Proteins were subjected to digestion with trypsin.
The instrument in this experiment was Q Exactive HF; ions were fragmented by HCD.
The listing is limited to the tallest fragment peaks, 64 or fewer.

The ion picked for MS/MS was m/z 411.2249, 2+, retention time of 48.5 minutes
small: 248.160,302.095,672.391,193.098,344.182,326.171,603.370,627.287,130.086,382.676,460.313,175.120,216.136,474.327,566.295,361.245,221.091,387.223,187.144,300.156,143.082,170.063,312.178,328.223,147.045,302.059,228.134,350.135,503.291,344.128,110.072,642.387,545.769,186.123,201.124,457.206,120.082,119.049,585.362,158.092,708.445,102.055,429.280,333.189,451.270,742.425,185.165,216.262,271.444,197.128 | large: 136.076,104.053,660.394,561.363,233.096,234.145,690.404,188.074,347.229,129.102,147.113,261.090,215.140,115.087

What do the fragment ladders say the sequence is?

Precursor record: m/z 411.2249 | charge 2+ | neutral mass 820.435 Da.

y series, read from the C-terminus, beginning at water plus a proton (19.018):
y1 147.113: +128.095 = K
y2 234.145: +87.032 = S
y3 347.229: +113.084 = L/I
y4 460.313: +113.084 = L/I
y5 561.363: +101.050 = T
y6 690.404: +129.041 = E
Spacing between the final y ion and MH+: 131.04 = M

Record: peptide METLISK, matched; mass 820.436 Da, calculated. The steps do not tell L from I, so the letters chosen there are not shown by the ladders.

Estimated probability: 0.99
Annotation: 102.055 [imm(E)], 104.053 [imm(M)], 129.102 [y1-H2O], 130.086 [y1-NH3], 147.113 [y1], 187.144 [internal-TL-CO], 197.128 [internal-TL-H2O], 201.124 [internal-IS], 215.140 [internal-TL], 216.136 [y2-H2O], 233.096 [a2], 234.145 [y2], 261.090 [b2], 326.171 [internal-ETL-H2O], 328.223 [internal-TLI], 344.128 [b3-H2O], 344.182 [internal-ETL], 347.229 [y3], 460.313 [y4], 561.363 [y5], 672.391 [y6-H2O], 690.404 [y6]